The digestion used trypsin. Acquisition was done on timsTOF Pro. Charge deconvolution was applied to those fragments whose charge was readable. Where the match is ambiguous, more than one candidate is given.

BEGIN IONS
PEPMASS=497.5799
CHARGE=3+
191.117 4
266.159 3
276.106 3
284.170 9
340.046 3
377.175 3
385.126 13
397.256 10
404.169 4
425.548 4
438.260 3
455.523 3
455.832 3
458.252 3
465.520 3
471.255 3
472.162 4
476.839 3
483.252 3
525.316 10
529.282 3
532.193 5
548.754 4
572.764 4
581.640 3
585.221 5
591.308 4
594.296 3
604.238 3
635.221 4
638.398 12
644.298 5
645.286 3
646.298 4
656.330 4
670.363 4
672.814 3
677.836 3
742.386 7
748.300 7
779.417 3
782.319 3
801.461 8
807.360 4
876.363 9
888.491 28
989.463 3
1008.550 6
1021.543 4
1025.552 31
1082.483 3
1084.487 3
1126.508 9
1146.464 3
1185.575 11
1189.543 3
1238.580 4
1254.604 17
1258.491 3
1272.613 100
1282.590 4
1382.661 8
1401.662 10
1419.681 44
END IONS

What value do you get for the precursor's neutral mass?
M = (m/z − 1.00728) × 3 = 1489.718 Da.

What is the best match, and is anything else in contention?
{"AFSC(cam)HSYLQIHK": "firm"}

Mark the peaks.
284.170: y2; 397.256: y3; 525.316: y4; 638.398: y5; 801.461: y6; 888.491: y7; 1025.552: y8; 1185.575: y9; 1272.613: y10; 1419.681: y11; 672.814: b11++; 266.159: y2-H2O; 1254.604: y10-H2O; 1401.662: y11-H2O; 585.221: b5-H2O; 1189.543: b10-H2O; 191.117: a2; 385.126: internal-SC(cam)H; 472.162: internal-SC(cam)HS; 532.193: internal-FSC(cam)H

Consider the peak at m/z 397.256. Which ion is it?
The signal at m/z 397.256 corresponds to y3, namely the last 3 residues (IHK), charge 1+.

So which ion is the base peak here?
m/z 1272.613 is labelled y10, which refers to the last 10 residues (SCHSYLQIHK), charge 1+.

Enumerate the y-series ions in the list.
y2, y3, y4, y5, y6, y7, y8, y9, y10 and y11.

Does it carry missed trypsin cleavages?
None present.